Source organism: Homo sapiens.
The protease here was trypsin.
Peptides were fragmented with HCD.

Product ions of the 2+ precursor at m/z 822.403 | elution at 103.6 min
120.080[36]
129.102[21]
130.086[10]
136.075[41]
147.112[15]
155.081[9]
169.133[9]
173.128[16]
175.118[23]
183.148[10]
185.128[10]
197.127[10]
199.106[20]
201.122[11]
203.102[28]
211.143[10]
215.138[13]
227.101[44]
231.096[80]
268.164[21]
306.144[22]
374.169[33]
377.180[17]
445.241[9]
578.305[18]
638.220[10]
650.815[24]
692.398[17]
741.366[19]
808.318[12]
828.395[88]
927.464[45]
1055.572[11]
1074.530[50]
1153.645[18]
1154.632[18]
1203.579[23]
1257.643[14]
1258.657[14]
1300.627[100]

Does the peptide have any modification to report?
Modified: yes (deamidation on Q5).

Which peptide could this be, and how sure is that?
TELPQ(+0.98)FVSYFQQR
Confidence: almost certain

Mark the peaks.
120.080 = imm(F), 136.075 = imm(Y), 175.118 = y1, 183.148 = LP-CO internal, 199.106 = PQ(+0.98)-CO internal, 203.102 = a2, 211.143 = LP internal, 227.101 = PQ(+0.98) internal, 231.096 = b2, 374.169 = PQ(+0.98)F internal, 578.305 = y4, 650.815 = y10++, 741.366 = y5, 828.395 = y6, 927.464 = y7, 1074.530 = y8, 1203.579 = y9, 1300.627 = y10

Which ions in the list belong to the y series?
y1, y4, y5, y6, y7, y8, y9 and y10.